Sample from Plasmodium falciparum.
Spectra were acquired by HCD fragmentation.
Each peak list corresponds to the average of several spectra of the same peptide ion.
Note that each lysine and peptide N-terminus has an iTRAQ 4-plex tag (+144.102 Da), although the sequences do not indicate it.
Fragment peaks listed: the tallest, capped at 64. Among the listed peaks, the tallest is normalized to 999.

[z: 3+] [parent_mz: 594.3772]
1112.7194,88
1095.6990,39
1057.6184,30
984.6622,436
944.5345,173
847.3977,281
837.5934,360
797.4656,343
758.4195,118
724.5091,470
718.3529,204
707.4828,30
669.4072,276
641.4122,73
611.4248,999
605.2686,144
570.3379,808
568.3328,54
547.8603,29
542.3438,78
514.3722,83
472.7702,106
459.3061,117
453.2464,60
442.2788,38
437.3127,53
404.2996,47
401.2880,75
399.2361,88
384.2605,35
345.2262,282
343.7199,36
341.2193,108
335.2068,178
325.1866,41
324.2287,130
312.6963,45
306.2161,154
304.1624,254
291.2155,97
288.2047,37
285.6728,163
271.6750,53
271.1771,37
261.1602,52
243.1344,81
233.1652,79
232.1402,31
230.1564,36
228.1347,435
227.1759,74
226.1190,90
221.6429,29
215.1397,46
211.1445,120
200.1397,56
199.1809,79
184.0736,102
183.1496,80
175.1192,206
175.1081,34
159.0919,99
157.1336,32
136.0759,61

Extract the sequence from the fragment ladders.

The precursor m/z of 594.3772 at charge 3+ translates to a neutral mass of 1780.110 Da.

y ions: C-terminus first, starting mass water plus a proton (19.018):
y1 175.1192: +156.1014 = R
y2 288.2047: +113.0855 = L/I
y3 401.2880: +113.0833 = L/I
y4 514.3722: +113.0842 = L/I
y5 611.4248: +97.0526 = P
y6 724.5091: +113.0843 = L/I
y7 837.5934: +113.0843 = L/I
y8 984.6622: +147.0688 = F
y9 1112.7194: +128.0572 = Q
Delta mass, final y ion to intact peptide (MH+): 668.40 = a stretch of undetermined residues

b ions in order from the N-terminus, measured from a proton (1.007):
b1 232.1402: +231.1329 = S with the terminal +144.10
b2 345.2262: +113.0860 = L/I
b3 442.2788: +97.0526 = P
b4 570.3379: +128.0591 = Q
b5 669.4072: +99.0693 = V
b6 797.4656: +128.0584 = Q
b7 944.5345: +147.0689 = F
b8 1057.6184: +113.0839 = L/I

The peptide comes out as SLPQVQFILPLLLR, calculated mass 1780.110 Da. Telling L from I takes more than these masses.

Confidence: confident
Peak annotations: 175.1192 [y1]; 183.1496 [LP-CO internal]; 199.1809 [IL-CO internal]; 200.1397 [QV-CO internal]; 211.1445 [LP internal]; 226.1190 [PQ internal]; 227.1759 [IL internal]; 228.1347 [QV internal]; 232.1402 [b1]; 233.1652 [FI-CO internal]; 261.1602 [FI internal]; 271.1771 [y2-NH3]; 288.2047 [y2]; 306.2161 [y5++]; 324.2287 [ILP internal]; 325.1866 [PQV internal]; 345.2262 [b2]; 384.2605 [y3-NH3]; 401.2880 [y3]; 437.3127 [ILPL internal]; 442.2788 [b3]; 453.2464 [PQVQ internal]; 514.3722 [y4]; 542.3438 [a4]; 570.3379 [b4]; 611.4248 [y5]; 641.4122 [a5]; 669.4072 [b5]; 707.4828 [y6-NH3]; 724.5091 [y6]; 797.4656 [b6]; 837.5934 [y7]; 944.5345 [b7]; 984.6622 [y8]; 1057.6184 [b8]; 1095.6990 [y9-NH3]; 1112.7194 [y9]